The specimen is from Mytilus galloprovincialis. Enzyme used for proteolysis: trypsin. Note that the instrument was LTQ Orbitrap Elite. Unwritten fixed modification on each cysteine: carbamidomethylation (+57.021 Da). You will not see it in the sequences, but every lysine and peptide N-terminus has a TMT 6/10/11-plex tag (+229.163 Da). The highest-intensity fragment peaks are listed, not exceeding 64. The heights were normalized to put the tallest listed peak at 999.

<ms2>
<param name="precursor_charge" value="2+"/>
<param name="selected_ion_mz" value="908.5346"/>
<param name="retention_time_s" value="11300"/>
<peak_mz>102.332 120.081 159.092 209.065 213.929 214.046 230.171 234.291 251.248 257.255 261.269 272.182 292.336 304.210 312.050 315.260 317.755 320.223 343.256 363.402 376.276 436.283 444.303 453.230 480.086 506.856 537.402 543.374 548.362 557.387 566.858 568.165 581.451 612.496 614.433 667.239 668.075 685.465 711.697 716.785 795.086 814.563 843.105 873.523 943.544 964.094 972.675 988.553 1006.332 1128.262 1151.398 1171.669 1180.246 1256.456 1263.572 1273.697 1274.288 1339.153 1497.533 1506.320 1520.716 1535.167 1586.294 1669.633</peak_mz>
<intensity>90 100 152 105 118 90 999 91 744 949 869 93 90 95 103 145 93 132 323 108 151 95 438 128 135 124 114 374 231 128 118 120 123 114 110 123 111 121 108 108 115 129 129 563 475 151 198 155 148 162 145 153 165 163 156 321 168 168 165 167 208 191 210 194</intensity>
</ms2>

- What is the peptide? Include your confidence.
  ITVWVDPLDATK
P(correct): 0.99

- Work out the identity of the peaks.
  imm W: 159.092
intact tag: 230.171
a1: 315.260
b1: 343.256
y1: 376.276
b2: 444.303
b3: 543.374
y3: 548.362
y6: 873.523
b6: 943.544
y7: 988.553
y9: 1273.697

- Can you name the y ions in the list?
  y1, y3, y6, y7 and y9.